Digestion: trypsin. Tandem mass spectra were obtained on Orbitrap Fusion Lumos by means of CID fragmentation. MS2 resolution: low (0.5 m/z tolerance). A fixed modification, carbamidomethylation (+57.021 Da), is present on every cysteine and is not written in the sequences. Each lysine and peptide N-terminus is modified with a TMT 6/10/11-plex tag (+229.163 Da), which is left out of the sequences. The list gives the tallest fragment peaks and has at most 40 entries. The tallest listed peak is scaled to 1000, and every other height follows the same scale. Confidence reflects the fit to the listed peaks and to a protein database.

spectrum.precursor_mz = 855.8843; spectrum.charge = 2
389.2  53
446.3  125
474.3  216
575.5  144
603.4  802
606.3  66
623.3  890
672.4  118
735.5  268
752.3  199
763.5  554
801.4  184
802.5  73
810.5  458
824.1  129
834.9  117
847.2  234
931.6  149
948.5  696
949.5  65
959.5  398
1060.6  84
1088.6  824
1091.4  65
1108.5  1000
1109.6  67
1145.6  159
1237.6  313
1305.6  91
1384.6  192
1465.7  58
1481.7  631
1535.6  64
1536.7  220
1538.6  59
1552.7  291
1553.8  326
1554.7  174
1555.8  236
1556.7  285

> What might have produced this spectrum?
PFECPVEGCCAR
Posterior probability: 99%

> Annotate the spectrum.
  623.3 y5
  752.3 y6
  948.5 y8
  1108.5 y9
  1237.6 y10
  1384.6 y11
  474.3 b2
  603.4 b3
  763.5 b4
  959.5 b6
  1088.6 b7
  1145.6 b8
  1305.6 b9
  1465.7 b10
  1536.7 b11
  389.2 y3-NH3
  606.3 y5-NH3
  1091.4 y9-NH3
  446.3 a2
  575.5 a3
  735.5 a4
  931.6 a6
  1060.6 a7
  847.2 parent-H2O^2
  949.5 y8 13C
  1109.6 y9 13C